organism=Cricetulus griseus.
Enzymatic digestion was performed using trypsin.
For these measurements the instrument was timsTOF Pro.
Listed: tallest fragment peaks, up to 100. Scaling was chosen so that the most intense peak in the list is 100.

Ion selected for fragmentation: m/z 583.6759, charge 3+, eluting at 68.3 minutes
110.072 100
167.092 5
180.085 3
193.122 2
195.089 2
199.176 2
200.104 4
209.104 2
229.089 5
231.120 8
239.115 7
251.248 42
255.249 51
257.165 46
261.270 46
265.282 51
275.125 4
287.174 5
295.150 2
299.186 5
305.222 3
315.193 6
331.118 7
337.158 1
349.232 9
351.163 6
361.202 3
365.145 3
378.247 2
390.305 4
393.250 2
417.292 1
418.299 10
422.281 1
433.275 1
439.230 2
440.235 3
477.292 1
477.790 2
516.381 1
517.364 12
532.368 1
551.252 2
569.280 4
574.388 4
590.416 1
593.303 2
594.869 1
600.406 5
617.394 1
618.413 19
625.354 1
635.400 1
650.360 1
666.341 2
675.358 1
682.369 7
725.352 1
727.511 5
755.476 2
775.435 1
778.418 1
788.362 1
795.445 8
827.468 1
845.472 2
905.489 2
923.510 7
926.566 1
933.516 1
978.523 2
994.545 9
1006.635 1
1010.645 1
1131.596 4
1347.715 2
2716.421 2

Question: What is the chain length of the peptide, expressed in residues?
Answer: Residue count: 12.

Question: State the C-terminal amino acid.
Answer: Arginine, symbol R.

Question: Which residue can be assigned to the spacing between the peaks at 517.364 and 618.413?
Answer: The gap equals 101.049 and corresponds to threonine (T), which has a residue mass of 101.048.

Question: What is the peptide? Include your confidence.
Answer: [TMTpro]-IVTHAQLLEQHR - 0.99

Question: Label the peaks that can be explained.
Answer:
440.235	y3
569.280	y4
682.369	y5
795.445	y6
923.510	y7
994.545	y8
1131.596	y9
418.299	b1
517.364	b2
618.413	b3
755.476	b4
378.247	b4 2+
477.790	b6 2+
295.150	y2-NH3
778.418	y6-NH3
905.489	y7-H2O
600.406	b3-H2O
390.305	a1
590.416	a3
110.072	immonium H

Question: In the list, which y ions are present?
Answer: y3, y4, y5, y6, y7, y8 and y9.